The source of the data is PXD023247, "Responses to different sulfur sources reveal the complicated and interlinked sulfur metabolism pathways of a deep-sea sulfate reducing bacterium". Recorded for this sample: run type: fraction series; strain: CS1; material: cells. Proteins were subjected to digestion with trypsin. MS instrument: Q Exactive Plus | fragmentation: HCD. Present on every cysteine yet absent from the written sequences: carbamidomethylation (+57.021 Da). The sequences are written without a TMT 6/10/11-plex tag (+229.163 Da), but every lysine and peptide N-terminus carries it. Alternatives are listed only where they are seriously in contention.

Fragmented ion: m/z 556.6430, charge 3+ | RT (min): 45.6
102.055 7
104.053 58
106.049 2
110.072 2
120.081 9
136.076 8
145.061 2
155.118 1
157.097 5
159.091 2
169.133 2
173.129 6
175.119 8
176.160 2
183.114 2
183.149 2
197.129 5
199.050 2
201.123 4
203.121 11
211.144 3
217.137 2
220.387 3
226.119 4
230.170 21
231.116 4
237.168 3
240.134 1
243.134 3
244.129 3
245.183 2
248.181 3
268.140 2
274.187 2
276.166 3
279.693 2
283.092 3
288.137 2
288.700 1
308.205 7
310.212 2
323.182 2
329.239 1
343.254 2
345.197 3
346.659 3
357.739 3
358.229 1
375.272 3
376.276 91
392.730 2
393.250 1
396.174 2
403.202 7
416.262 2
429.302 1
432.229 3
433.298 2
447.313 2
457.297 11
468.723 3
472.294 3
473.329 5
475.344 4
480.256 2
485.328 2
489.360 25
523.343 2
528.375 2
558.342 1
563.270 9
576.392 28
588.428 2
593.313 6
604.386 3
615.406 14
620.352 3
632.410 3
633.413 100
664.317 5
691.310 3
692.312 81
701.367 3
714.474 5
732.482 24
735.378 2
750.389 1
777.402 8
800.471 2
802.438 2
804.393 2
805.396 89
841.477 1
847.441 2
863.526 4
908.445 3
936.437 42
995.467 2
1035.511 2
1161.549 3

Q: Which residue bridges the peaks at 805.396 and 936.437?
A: For a gap of 131.041, the match is methionine (M), with residue mass 131.040.

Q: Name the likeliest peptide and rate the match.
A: DSMEIMVGSLK, very strong, 99%

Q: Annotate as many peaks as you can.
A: {"376.276": "y1", "489.360": "y2", "245.183": "y2++", "576.392": "y3", "288.700": "y3++", "633.413": "y4", "732.482": "y5", "863.526": "y6", "345.197": "b1", "432.229": "b2", "563.270": "b3", "692.312": "b4", "805.396": "b5", "936.437": "b6", "1035.511": "b7", "279.693": "y3-H2O++", "615.406": "y4-H2O", "308.205": "y4-H2O++", "714.474": "y5-H2O", "357.739": "y5-H2O++", "358.229": "y5-NH3++", "1161.549": "b9-H2O", "664.317": "a4", "777.402": "a5", "908.445": "a6", "145.061": "int GS", "157.097": "int VG", "173.129": "int SL-CO", "183.114": "int SL-H2O", "201.123": "int SL", "203.121": "int MV-CO", "226.119": "int VGS-H2O", "231.116": "int MV", "243.134": "int EI", "244.129": "int VGS", "288.137": "int MVG", "102.055": "Imm-E", "104.053": "Imm-M", "230.170": "whole tag"}